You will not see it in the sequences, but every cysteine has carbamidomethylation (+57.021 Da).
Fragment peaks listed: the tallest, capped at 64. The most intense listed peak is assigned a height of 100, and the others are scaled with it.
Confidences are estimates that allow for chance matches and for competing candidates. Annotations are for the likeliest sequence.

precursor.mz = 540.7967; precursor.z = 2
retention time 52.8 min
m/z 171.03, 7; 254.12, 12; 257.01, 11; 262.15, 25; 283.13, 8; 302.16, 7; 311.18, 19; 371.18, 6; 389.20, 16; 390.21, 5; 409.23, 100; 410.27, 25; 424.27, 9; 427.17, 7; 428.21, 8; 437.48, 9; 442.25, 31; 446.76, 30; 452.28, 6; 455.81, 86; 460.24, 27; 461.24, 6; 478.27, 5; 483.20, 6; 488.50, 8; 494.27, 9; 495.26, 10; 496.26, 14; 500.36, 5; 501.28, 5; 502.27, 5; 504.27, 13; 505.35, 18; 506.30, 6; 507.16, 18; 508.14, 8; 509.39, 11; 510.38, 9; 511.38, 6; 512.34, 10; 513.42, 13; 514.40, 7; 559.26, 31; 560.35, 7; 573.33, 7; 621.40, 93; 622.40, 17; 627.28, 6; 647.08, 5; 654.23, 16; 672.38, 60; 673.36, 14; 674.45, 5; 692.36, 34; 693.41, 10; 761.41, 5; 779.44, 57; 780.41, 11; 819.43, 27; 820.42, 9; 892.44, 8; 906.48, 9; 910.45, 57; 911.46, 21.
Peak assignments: 262.15 y2; 409.23 y3; 621.40 y5; 311.18 y5(2+); 692.36 y6; 779.44 y7; 910.45 y8; 455.81 y8(2+); 171.03 b2; 302.16 b3; 389.20 b4; 460.24 b5; 559.26 b6; 672.38 b7; 819.43 b8; 906.48 b9; 504.27 y4-H2O; 761.41 y7-H2O; 892.44 y8-H2O; 371.18 b4-H2O; 442.25 b5-H2O; 505.35 y9(2+) or y4-NH3; 410.27 y3+i; 461.24 b5+i; 560.35 b6+i; 622.40 y5+i; 673.36 b7+i; 693.41 y6+i; 780.41 y7+i; 820.42 b8+i; 911.46 y8+i
Plausible peptides:
- AVMSAVLFSR	firm
Calculated monoisotopic mass: 1079.5798 Da
Share of listed intensity explained: 74%
Backbone bonds with an ion: 8 of 9
From protein: Calcium-transporting ATPase (TCDM_06126, V5BLM1)
Organism: Trypanosoma cruzi
Observed mass: 1079.579 Da
Order taken from the database: A1-V2

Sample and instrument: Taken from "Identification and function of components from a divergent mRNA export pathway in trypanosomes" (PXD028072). Biological source: Trypanosoma cruzi Dm28c. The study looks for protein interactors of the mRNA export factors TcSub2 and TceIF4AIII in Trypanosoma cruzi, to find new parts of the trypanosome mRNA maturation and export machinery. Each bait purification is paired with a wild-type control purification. The sample: strain: Dm28c; genotype: wild type. Cleaved with trypsin. MS/MS acquired on LTQ Orbitrap XL ETD. Expect fragment mass errors of up to 0.5 m/z.